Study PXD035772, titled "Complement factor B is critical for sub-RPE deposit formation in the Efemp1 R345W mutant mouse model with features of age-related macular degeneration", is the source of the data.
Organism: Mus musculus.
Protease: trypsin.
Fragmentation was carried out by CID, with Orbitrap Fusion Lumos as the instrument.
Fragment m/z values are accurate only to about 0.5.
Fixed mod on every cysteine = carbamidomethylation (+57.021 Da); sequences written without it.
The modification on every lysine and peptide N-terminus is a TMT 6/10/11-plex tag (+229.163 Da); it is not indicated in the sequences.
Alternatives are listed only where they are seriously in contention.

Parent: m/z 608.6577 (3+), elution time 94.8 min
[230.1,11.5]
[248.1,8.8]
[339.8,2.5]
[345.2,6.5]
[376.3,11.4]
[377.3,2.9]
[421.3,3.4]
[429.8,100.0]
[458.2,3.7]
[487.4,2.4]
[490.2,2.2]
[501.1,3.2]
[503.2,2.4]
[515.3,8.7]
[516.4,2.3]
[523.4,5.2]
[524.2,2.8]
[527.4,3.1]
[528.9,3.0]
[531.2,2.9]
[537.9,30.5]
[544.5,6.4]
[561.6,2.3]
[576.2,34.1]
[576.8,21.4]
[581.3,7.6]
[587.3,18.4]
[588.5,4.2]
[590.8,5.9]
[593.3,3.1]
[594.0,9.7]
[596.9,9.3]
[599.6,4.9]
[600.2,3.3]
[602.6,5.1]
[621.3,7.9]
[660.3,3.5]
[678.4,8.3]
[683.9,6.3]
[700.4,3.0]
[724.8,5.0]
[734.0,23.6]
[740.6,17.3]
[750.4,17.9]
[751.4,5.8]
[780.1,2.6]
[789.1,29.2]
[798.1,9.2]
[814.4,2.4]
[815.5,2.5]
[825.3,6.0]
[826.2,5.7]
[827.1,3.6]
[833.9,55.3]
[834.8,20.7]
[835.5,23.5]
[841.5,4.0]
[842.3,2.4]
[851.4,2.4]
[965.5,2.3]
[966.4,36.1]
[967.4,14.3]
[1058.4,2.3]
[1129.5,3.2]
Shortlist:
#1 DIYETDYYRK	99%
Chemical formula: C78[13C]8H128N16[15N]2O25
Calculated mass: 1822.9507 Da
Matched intensity: 43%
Bonds covered: 8 of 9
Precursor neutral mass: 1822.951 Da
Order taken from the database: Y8-R9
Assigned peaks:
345.2 b1
376.3 y1
377.3 y1 M+1
429.8 y4^2+
458.2 b2
487.4 y5^2+
515.3 y2-NH3
516.4 y2-NH3 M+1
537.9 y6^2+
621.3 b3
678.4 y3-NH3
683.9 y8^2+
724.8 b9^2+
740.6 y9^2+
750.4 b4
751.4 b4 M+1
851.4 b5
966.4 b6
967.4 b6 M+1
1129.5 b7